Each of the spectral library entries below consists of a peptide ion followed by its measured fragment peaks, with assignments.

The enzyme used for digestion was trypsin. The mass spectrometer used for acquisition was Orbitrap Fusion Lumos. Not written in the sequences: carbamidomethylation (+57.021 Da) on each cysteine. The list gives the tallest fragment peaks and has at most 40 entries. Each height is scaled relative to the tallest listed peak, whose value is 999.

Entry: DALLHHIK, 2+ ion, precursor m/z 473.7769
110.071	525	Imm-H
120.081	244	?
129.102	260	y1-H2O
130.086	211	y1-NH3
147.113	353	y1
155.092	61	?
159.076	482	a2
175.118	91	?
187.071	422	b2
199.180	82	?
223.155	112	LH-CO internal
225.098	62	?
251.150	278	LH internal
258.099	62	?
260.196	127	y2
275.125	273	HH internal
300.155	244	b3
370.197	143	?
388.208	321	LHH internal
397.255	480	y3
416.204	75	?
416.265	89	y7++
457.256	73	?
501.291	218	LLHH internal
511.298	116	?
522.307	60	?
534.314	601	y4
550.297	150	b5
612.357	103	?
614.375	89	?
647.397	697	y5
659.362	87	a6
683.421	154	?
687.354	239	b6
723.452	77	?
760.482	491	y6
800.414	206	?
810.485	126	?
811.478	129	?
945.548	999	?
Estimated confidence: 0.99